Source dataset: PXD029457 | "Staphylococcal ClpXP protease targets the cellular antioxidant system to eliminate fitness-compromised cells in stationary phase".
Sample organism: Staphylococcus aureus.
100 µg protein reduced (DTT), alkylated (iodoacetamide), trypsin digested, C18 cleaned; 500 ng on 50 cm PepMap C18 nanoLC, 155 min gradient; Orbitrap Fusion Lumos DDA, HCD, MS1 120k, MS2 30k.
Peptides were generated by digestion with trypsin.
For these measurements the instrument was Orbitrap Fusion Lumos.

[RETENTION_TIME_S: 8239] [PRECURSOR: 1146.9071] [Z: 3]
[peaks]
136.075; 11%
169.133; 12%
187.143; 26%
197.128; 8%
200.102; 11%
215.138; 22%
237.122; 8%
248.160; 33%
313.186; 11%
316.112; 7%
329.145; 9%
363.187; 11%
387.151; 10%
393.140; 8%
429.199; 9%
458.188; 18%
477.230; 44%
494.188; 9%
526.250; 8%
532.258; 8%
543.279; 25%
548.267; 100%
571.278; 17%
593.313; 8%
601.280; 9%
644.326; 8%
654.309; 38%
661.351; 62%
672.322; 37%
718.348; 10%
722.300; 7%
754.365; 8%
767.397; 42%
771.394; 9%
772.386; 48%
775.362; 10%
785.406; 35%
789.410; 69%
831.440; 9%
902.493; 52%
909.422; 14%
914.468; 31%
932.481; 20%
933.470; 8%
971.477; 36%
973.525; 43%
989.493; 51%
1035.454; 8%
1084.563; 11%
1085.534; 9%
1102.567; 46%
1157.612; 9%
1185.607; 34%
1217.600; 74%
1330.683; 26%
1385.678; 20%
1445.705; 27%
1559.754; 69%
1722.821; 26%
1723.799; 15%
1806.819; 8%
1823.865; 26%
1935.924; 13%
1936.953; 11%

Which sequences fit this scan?
1. TIAQEEIFGPVMSVITYNNLDEAIEIANDTK	99%

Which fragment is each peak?
y2 248.160
y3 363.187
y4 477.230
y5 548.267
y6 661.351
y13 1445.705
y14 1559.754
y15 1722.821
y16 1823.865
y17 1936.953
b2 215.138
b5 543.279
b6 672.322
b7 785.406
b8 932.481
b9 989.493
b11 1185.607
y6-NH3 644.326
y7-H2O 772.386
y10-H2O 1085.534
y11-NH3^2+ 601.280
y16-NH3 1806.819
b2-H2O 197.128
b5-NH3 526.250
b6-H2O 654.309
b7-H2O 767.397
b8-H2O 914.468
b9-H2O 971.477
b13-H2O 1385.678
a2 187.143
a11 1157.612
AQ internal 200.102
IAQ internal 313.186
DEA internal 316.112
AQE internal 329.145
QEE internal 387.151
LDEA internal 429.199
AQEE internal 458.188
immonium Y 136.075

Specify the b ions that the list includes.
b2, b5, b6, b7, b8, b9 and b11.

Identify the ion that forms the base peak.
m/z 548.267 is labelled y5, which refers to the last 5 residues (ANDTK), charge 1+.

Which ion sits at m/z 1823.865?
The ion y16 accounts for m/z 1823.865: the last 16 residues (TYNNLDEAIEIANDTK), charge 1+.